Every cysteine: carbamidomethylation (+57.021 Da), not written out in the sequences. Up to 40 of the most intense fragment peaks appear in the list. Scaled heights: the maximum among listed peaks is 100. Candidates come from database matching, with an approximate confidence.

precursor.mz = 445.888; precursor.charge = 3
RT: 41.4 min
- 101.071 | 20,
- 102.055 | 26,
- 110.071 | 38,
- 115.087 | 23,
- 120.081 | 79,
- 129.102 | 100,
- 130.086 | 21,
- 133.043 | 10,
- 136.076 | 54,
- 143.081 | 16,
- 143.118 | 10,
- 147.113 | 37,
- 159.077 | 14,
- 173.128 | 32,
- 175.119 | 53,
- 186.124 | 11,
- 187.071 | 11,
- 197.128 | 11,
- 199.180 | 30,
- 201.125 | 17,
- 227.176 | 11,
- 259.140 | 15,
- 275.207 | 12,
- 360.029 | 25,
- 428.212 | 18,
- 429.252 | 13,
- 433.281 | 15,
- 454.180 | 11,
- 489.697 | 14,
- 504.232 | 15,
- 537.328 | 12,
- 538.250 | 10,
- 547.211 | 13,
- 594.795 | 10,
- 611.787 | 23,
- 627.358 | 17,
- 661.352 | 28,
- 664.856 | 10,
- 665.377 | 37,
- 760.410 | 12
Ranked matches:
1. LDGM[Oxidation]EIAEADKK (0.90)
Chemical formula: C55H94N14O22S | Calculated mass: 1334.6388 Da | Share of listed intensity explained: 28% | Bonds covered: 4 of 11 | Order not fixed by the main ion series: D2-I6, A7-D10
Fragment assignments:
- 102.06: imm E
- 129.10: y1-H2O+
- 130.09: y1-NH3+
- 147.11: y1+
- 201.13: a2+
- 275.21: y2+
- 611.79: y11++
- 661.35: y6+

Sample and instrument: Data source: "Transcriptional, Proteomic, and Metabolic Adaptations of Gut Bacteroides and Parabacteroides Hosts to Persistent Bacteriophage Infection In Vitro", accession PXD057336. enzyme=trypsin. For these measurements the instrument was Orbitrap Exploris 480 and fragmentation was done by HCD.